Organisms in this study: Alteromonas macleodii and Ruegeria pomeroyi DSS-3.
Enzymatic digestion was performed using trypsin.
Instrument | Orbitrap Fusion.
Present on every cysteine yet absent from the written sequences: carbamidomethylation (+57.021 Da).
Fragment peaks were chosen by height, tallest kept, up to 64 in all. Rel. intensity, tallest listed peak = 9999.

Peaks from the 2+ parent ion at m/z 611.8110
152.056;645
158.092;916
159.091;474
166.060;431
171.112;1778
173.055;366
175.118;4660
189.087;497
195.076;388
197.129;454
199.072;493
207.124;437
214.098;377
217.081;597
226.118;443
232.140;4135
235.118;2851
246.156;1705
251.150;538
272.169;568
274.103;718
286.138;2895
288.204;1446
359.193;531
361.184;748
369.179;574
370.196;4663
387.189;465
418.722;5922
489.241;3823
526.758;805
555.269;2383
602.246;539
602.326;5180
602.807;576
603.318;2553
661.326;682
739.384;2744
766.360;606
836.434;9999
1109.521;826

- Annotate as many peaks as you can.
  175.12 [y1+ +R]; 232.14 [y2+ +G]; 361.18 [y3+ +E]; 489.24 [y4+ +Q]; 602.33 [y5+ +L]; 739.38 [y6+ +H]; 370.20 [y6++]; 836.43 [y7+ +P]; 418.72 [y7++]; 526.76 [y9++ +DT]; 1109.52 [y10+ +G]; 555.27 [y10++]; 171.11 [b2+ +LG]; 286.14 [b3+ +D]; 387.19 [b4+ +T]; 158.09 [y1-NH3+]; 369.18 [b4-H2O+]; 359.19 [a4+]; 602.81 [precursor-H2O++]; 173.06 [internal GD]; 189.09 [internal DT-CO]; 199.07 [internal DT-H2O]; 207.12 [internal PH-CO]; 217.08 [internal DT]; 235.12 [internal PH]; 251.15 [internal HL]; 274.10 [internal GDT]

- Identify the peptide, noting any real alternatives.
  {"LGDTPHLQEGR": "secure, 99%"}

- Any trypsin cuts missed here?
  No.

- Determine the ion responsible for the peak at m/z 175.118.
  The signal at m/z 175.118 corresponds to y1+, namely the last residue (R), charge 1+.

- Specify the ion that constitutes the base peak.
  The peak at m/z 836.434 comes from y7+, that is, the last 7 residues (PHLQEGR), charge 1+.